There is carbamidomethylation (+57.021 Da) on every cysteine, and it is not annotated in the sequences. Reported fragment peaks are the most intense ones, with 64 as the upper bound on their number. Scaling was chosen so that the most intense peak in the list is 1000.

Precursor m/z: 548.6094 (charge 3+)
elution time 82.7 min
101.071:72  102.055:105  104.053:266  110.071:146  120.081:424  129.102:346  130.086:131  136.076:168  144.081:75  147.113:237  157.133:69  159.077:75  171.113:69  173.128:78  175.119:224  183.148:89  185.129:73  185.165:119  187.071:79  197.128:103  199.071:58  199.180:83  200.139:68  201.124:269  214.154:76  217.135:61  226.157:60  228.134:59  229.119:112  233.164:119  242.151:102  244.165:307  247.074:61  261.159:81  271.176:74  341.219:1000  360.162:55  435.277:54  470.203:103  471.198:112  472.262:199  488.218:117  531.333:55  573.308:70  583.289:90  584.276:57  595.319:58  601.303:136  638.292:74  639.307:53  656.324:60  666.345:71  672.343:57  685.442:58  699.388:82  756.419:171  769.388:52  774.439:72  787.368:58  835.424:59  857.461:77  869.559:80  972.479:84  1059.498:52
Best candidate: QLMDIADTGNIMPPK
Est. probability: 99%
PTMs: none; Chemical formula: C70H118N18O23S2; Intensity explained: 65%; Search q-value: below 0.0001; Stretches of unproven order: Q1-L2, M3-D4
Peak annotations: 341.219 y3 | 129.102 y1-H2O | 244.165 y2 | 201.124 internal DI-CO | 104.053 imm(M) | 147.113 y1 | 472.262 y4 | 756.419 y7 | 601.303 b5 | 130.086 y1-NH3 | 488.218 b4 | 229.119 internal DI | 471.198 b4-NH3 | 470.203 b4-H2O | 242.151 b2 | 583.289 b5-H2O | 972.479 y9 | 699.388 y6 | 187.071 internal AD | 857.461 y8 | 214.154 a2 | 159.077 internal TG | 185.129 internal IA | 101.071 a1 | 573.308 a5 | 157.133 internal IA-CO | 171.113 y3^2 | 200.139 internal NI-CO | 247.074 internal MD | 226.157 y2-H2O | 228.134 internal NI | 787.368 b7 | 584.276 b5-NH3 | 672.343 b6 | 360.162 internal LMD | 1059.498 b10

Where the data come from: Enzymatic digestion was performed using trypsin. The spectra come from Orbitrap Exploris 480, and fragmentation was by HCD.